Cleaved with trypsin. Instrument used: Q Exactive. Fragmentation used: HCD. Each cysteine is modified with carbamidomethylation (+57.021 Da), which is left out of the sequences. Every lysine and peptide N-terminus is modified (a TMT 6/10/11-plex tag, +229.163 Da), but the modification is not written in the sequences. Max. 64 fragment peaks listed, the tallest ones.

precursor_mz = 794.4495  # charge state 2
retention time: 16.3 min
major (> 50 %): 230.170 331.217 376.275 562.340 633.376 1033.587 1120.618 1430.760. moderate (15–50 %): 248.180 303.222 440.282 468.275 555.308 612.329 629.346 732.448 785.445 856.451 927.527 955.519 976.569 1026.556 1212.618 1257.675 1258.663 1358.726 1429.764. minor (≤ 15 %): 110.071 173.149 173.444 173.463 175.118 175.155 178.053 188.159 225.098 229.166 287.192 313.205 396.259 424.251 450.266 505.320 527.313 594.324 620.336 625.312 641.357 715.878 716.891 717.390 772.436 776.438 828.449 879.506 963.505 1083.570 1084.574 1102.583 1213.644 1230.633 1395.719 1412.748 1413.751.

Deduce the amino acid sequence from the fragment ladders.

The precursor at m/z 794.4495 with charge 2+ has a neutral mass of 1586.884 Da.

y ladder as read from the C-terminus, with water plus a proton (19.018) as the base:
y1 376.275: +357.257 = K(+229.16)
y2 505.320: +129.045 = E
y3 562.340: +57.020 = G
y4 633.376: +71.036 = A
y5 732.448: +99.072 = V
y6 879.506: +147.058 = F
y7 976.569: +97.063 = P
y8 1033.587: +57.018 = G
y9 1120.618: +87.031 = S
y10 1257.675: +137.057 = H
Difference between MH+ and the last y ion: 330.22 = T with the terminal +229.16

Here is the b series, read from the N-terminus and starting from a proton (1.007):
b1 331.217: +330.210 = T with the terminal +229.16
b2 468.275: +137.058 = H
b3 555.308: +87.033 = S
b4 612.329: +57.021 = G
b6 856.451: +244.122 = a gap consistent with F + P, or L/I + M
b7 955.519: +99.068 = V
b8 1026.556: +71.037 = A
b9 1083.570: +57.014 = G
b10 1212.618: +129.048 = E
Remainder from the last b ion to MH+ minus water: 357.26 = K(+229.16)

The matched peptide reads THSGPFVAGEK and has a calculated mass of 1586.882 Da.

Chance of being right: 0.99
Peak identities: [(110.071, "H immonium"), (225.098, "HS internal"), (230.170, "whole tag"), (303.222, "a1"), (331.217, "b1"), (376.275, "y1"), (440.282, "a2"), (450.266, "b2-H2O"), (468.275, "b2"), (505.320, "y2"), (527.313, "a3"), (555.308, "b3"), (562.340, "y3"), (594.324, "b4-H2O"), (612.329, "b4"), (620.336, "y10-H2O²⁺"), (629.346, "y10²⁺"), (633.376, "y4"), (732.448, "y5"), (785.445, "parent-H2O²⁺"), (856.451, "b6"), (879.506, "y6"), (927.527, "a7"), (955.519, "b7"), (976.569, "y7"), (1026.556, "b8"), (1033.587, "y8"), (1083.570, "b9"), (1084.574, "b9+i"), (1120.618, "y9"), (1212.618, "b10"), (1257.675, "y10")]